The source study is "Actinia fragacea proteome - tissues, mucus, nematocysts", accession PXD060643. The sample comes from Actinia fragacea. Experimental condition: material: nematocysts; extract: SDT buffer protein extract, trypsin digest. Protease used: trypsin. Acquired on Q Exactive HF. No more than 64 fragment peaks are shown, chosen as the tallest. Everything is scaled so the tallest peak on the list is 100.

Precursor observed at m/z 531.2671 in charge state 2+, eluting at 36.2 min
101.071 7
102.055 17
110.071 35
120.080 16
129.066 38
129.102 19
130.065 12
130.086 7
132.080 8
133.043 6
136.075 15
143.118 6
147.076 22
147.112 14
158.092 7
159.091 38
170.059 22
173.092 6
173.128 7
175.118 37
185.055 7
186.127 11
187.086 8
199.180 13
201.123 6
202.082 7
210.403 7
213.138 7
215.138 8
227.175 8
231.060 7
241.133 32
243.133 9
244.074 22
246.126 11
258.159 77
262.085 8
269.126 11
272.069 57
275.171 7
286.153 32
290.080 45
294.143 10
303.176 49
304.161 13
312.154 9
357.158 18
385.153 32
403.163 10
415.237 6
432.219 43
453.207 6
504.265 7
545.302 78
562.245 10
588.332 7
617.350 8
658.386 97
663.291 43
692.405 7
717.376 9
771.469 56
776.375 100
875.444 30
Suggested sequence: WVITEEER - confident
PTMs: none; Share of listed intensity explained: 29%; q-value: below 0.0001; Order not shown by the fragments: none
Peak labels: 175.118: y1, 304.161: y2, 562.245: y4, 663.291: y5, 776.375: y6, 875.444: y7, 286.153: b2, 158.092: y1-NH3, 258.159: a2, 102.055: E immonium, 159.091: W immonium